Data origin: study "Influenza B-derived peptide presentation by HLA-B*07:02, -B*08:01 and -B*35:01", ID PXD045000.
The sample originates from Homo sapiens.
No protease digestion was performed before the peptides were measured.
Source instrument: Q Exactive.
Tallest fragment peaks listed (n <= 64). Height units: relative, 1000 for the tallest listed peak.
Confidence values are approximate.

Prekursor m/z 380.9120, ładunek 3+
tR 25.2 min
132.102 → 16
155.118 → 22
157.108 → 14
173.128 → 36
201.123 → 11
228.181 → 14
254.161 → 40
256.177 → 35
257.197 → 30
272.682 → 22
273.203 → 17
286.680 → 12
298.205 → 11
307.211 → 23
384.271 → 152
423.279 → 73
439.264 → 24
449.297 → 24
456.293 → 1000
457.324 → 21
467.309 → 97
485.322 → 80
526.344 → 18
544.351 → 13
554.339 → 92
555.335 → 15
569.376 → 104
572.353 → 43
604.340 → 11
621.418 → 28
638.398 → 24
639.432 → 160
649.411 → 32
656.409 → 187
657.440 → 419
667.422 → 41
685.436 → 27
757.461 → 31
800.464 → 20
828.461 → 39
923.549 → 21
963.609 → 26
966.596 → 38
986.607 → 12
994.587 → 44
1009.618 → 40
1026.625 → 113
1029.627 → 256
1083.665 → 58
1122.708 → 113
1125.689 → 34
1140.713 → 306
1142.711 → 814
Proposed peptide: RVKTSLPRAL - 0.99
Elemental formula: C50H93N17O13
Mass error: +0.3 ppm
Intensity explained: 51%
Backbone bonds with an ion: 6 of 9
From protein: Sterol regulatory element-binding protein 1 (SREBF1, P36956)
Residues: 725-734
Taxon: Homo sapiens
Precursor neutral mass: 1139.714 Da
Assigned peaks: {"y1": 132.102, "y4": 456.293, "y5": 569.376, "y6": 656.409, "y7": 757.461, "b2": 256.177, "b3": 384.271, "b4": 485.322, "b5": 572.353, "b5^2": 286.680, "b6": 685.436, "b9": 1009.618, "y4-17": 439.264, "y6-18": 638.398, "b4-18": 467.309, "b5-18": 554.339, "b6-18": 667.422, "a2": 228.181, "a4": 457.324, "a6": 657.440, "int SL-28": 173.128, "int SL": 201.123, "int PR": 254.161}